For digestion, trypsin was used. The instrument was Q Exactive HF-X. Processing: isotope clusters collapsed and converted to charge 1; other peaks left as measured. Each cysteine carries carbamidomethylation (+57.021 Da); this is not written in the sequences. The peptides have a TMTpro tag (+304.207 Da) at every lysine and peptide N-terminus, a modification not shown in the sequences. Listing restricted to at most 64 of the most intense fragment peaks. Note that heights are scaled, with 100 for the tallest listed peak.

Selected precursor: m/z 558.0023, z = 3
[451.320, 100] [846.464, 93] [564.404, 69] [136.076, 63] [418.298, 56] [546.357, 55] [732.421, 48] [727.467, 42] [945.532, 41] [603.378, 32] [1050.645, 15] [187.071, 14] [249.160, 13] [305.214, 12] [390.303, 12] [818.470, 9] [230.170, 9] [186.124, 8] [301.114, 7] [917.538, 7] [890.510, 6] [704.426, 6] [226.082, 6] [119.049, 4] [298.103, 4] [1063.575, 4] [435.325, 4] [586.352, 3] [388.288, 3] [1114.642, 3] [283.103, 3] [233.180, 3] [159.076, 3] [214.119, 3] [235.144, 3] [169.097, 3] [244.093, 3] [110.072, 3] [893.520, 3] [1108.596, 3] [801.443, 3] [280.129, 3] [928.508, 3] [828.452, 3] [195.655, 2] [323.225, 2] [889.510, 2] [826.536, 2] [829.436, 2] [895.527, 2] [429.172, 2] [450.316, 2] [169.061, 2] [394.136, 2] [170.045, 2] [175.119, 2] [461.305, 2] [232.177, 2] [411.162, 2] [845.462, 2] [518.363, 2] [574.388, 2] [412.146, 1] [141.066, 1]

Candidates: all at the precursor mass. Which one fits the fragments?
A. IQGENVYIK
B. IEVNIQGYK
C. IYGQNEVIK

Which one? A, IQGENVYIK. Matches among the b and y ions: 11 for A, 2 for B and 4 for C.

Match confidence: firm, 99%
Interpreted peaks: immonium Y = 136.076, internal GE-CO = 159.076, internal GE-H2O = 169.061, internal NV-CO = 186.124, internal GE = 187.071, internal NV = 214.119, internal EN-H2O = 226.082, internal EN = 244.093, internal GEN-H2O = 283.103, internal GEN = 301.114, tag ion = 305.214, a(1) = 390.303, b(1) = 418.298, internal QGEN = 429.172, y(1) = 451.320, a(2) = 518.363, b(2) = 546.357, y(2) = 564.404, b(3)-NH3 = 586.352, b(3) = 603.378, a(4) = 704.426, y(3) = 727.467, b(4) = 732.421, a(5) = 818.470, y(4) = 826.536, b(5)-H2O = 828.452, b(5)-NH3 = 829.436, b(5) = 846.464, a(6) = 917.538, b(6)-NH3 = 928.508, b(6) = 945.532, b(7) = 1108.596